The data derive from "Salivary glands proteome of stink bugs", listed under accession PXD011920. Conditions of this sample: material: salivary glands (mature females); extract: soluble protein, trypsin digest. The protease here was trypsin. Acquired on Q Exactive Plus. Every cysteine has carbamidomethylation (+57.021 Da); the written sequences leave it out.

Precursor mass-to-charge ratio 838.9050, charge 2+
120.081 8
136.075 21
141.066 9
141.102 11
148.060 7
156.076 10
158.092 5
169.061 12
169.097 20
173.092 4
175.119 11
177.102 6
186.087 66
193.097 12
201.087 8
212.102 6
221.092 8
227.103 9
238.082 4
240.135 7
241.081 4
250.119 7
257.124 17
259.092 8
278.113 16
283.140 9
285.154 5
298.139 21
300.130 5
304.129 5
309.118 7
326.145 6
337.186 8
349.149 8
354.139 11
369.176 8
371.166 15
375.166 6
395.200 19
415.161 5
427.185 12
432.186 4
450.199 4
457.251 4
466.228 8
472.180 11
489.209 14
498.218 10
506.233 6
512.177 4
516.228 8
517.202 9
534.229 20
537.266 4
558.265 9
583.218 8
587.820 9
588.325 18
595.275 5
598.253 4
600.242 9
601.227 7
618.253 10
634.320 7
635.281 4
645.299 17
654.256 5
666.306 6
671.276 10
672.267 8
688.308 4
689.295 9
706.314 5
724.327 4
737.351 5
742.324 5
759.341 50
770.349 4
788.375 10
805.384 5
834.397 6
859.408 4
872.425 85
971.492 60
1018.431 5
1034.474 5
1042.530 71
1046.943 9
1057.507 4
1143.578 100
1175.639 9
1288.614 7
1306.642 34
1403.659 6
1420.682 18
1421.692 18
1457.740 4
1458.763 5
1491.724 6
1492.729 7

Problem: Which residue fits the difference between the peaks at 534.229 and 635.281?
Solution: The gap comes to 101.052. The residue that fits is threonine (T), residue mass 101.048.

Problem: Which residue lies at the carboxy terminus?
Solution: Residue: arginine (R).

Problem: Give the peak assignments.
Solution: y1 +R = 175.119, y3 +GY = 395.200, y4 +Y = 558.265, y5 +S = 645.299, y6 +N = 759.341, y7 +I = 872.425, y8 +V = 971.492, y9 +A = 1042.530, y10 +T = 1143.578, y11 +Y = 1306.642, y12 +N = 1420.682, y13 +A = 1491.724, b2 +AN = 186.087, b3 +A = 257.124, b4 +N = 371.166, b5 +Y = 534.229, b6 +T = 635.281, b7 +A = 706.314, b8 +V = 805.384, y12-NH3 = 1403.659, b2-NH3 = 169.061, b4-NH3 = 354.139, b5-NH3 = 517.202, b6-NH3 = 618.253, b7-H2O = 688.308, a2 = 158.092, a5 = 506.233, internal-TA = 173.092, internal-YG-CO = 193.097, internal-YG = 221.092, internal-NY-CO = 250.119, internal-NY = 278.113, internal-NAN = 300.130, internal-ANY = 349.149, internal-ANYT = 450.199, immonium Y = 136.075, y12 iso1 = 1421.692, y13 iso1 = 1492.729

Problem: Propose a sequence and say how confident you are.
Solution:
#1 ANANYTAVINSYGYR [99%]

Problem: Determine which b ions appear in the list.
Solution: b2, b3, b4, b5, b6, b7 and b8.

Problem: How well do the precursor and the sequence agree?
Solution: The error is 0.0 ppm, given a calculated m/z of 838.9050.

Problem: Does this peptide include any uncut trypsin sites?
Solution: No missed cleavages.